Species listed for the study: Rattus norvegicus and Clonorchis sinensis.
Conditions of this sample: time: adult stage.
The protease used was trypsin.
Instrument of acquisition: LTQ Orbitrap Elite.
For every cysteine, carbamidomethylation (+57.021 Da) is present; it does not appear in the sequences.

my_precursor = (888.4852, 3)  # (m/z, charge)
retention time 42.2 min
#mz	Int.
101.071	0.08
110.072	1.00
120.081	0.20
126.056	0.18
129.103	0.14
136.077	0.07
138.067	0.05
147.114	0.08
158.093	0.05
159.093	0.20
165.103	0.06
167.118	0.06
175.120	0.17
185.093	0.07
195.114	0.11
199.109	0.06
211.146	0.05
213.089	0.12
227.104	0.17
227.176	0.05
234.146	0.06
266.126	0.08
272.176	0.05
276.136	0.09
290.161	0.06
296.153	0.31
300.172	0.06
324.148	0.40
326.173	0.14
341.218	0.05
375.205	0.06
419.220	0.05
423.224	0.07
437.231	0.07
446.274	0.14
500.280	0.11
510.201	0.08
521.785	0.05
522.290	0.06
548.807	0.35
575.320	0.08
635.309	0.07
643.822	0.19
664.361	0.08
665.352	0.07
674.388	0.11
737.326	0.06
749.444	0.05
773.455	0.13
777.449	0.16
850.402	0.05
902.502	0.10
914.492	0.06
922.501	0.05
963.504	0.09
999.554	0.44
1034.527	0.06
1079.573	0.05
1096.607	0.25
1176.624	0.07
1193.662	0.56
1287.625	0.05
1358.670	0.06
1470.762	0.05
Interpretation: HWLLNLHQEDAIPPPEVVESALR
Assignment confidence: almost certain, 99%
Formula: C121H187N33O35
Monoisotopic mass: 2662.3867 Da
Precursor error: +17.6 ppm
Intensity explained: 78%
Cleavages seen: 15 of 22
Measured neutral mass: 2662.434 Da
Order not shown by the fragments: H1-W2, L4-N5, H7-Q8, E9-D10, A11-I12, S20-L22
Explained peaks: 175.120 [y1], 446.274 [y4], 575.320 [y5], 674.388 [y6], 773.455 [y7], 902.502 [y8], 999.554 [y9], 500.280 [y9(2+)], 1096.607 [y10], 548.807 [y10(2+)], 1193.662 [y11], 324.148 [b2], 437.231 [b3], 664.361 [b5], 777.449 [b6], 521.785 [b8(2+)], 643.822 [b10(2+)], 1470.762 [b12], 158.093 [y1-NH3], 1079.573 [y10-NH3], 1176.624 [y11-NH3], 419.220 [b3-H2O], 635.309 [b10-NH3(2+)], 296.153 [a2], 167.118 [internal PP-CO], 195.114 [internal PP], 199.109 [internal PE-CO], 211.146 [internal IP], 227.104 [internal PE], 227.176 [internal LL], 266.126 [internal HQ], 272.176 [internal WL-CO], 300.172 [internal WL], 326.173 [internal PEV], 341.218 [internal LLN], 423.224 [internal PPEV], 510.201 [internal HQED], 101.071 [immonium Q], 110.072 [immonium H], 159.093 [immonium W], 522.290 [b8(2+) M+1]